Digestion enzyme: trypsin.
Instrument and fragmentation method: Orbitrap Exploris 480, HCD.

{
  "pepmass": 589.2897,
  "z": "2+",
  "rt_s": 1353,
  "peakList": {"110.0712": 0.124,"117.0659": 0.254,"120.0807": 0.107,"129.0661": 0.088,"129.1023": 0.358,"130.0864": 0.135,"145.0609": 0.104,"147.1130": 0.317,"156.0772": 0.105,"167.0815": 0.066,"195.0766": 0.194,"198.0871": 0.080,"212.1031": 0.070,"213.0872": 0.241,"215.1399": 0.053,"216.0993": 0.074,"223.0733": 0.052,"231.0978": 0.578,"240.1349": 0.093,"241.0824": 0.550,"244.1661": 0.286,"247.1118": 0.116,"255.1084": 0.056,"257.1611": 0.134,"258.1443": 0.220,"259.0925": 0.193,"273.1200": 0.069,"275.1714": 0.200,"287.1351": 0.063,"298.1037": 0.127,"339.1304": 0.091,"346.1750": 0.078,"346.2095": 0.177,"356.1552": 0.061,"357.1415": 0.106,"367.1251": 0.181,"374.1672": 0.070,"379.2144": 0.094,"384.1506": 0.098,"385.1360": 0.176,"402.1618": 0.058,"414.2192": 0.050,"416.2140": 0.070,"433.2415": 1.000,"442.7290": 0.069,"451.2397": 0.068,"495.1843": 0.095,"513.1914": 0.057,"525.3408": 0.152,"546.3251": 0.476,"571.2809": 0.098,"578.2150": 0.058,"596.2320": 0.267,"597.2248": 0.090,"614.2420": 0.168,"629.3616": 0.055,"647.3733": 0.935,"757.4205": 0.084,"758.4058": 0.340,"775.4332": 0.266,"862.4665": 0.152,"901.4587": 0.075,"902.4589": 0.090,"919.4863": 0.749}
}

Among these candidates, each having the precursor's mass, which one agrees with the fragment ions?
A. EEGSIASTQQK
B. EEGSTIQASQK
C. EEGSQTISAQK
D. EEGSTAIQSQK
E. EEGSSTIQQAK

(C)
b and y ions matched to peaks: 6 for A, 7 for B, 10 for C, 6 for D and 6 for E.

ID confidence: 99%
Fragment matches: 147.1130 is y1+, 275.1714 is y2+, 346.2095 is y3+, 433.2415 is y4+, 546.3251 is y5+, 647.3733 is y6+, 775.4332 is y7+, 862.4665 is y8+, 919.4863 is y9+, 259.0925 is b2+, 129.1023 is y1-H2O+, 130.0864 is y1-NH3+, 257.1611 is y2-H2O+, 258.1443 is y2-NH3+, 416.2140 is y4-NH3+, 629.3616 is y6-H2O+, 757.4205 is y7-H2O+, 758.4058 is y7-NH3+, 379.2144 is y7-H2O++, 902.4589 is y9-NH3+, 451.2397 is y9-H2O++, 241.0824 is b2-H2O+, 298.1037 is b3-H2O+, 385.1360 is b4-H2O+, 513.1914 is b5-H2O+, 614.2420 is b6-H2O+, 231.0978 is a2+, 117.0659 is internal GS-CO, 145.0609 is internal GS, 198.0871 is internal SQ-H2O, 215.1399 is internal TI, 216.0993 is internal SQ, 255.1084 is internal GSQ-H2O, 273.1200 is internal GSQ, 287.1351 is internal SAQ, 374.1672 is internal GSQT, 402.1618 is internal EGSQ